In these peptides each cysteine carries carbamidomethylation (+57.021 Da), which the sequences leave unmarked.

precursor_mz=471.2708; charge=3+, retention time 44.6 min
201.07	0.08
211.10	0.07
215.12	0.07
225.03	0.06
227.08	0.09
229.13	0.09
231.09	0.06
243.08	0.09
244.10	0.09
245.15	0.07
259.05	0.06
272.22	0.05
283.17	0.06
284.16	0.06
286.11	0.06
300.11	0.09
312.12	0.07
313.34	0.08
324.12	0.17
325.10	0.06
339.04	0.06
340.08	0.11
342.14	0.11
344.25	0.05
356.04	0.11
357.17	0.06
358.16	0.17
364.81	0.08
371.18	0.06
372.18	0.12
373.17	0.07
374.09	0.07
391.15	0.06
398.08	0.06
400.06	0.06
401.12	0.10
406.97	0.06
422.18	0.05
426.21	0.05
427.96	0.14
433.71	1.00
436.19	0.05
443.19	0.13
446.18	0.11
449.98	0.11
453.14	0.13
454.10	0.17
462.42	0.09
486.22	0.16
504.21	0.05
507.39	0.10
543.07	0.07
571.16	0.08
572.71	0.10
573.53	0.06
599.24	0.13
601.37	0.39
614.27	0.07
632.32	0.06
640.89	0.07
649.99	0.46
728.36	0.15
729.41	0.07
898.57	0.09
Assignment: IPGMDGIEILK[+70.0419]R [0.45]
Precursor neutral mass: 1410.791 Da
Identified fragments: 486.22 = y(3); 599.24 = y(4); 728.36 = y(5); 898.57 = y(7); 449.98 = y(7) 2+; 507.39 = y(8) 2+; 572.71 = y(9) 2+; 601.37 = y(10) 2+; 649.99 = y(11) 2+; 433.71 = y(11) 3+; 211.10 = b(2); 571.16 = b(6); 286.11 = b(6) 2+; 300.11 = y(4) 2+ or y(7) 3+; 729.41 = y(5) isotope

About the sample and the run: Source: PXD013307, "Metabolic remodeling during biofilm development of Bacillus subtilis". The material is from Bacillus subtilis subsp. subtilis NCIB 3610 = ATCC 6051 = DSM 10. Experimental condition: strain: NCIB 3610; material: pellicle biofilm cells; time: 28 h. enzyme=trypsin. Fragmentation used: HCD. Fragment tolerance: 0.5 m/z.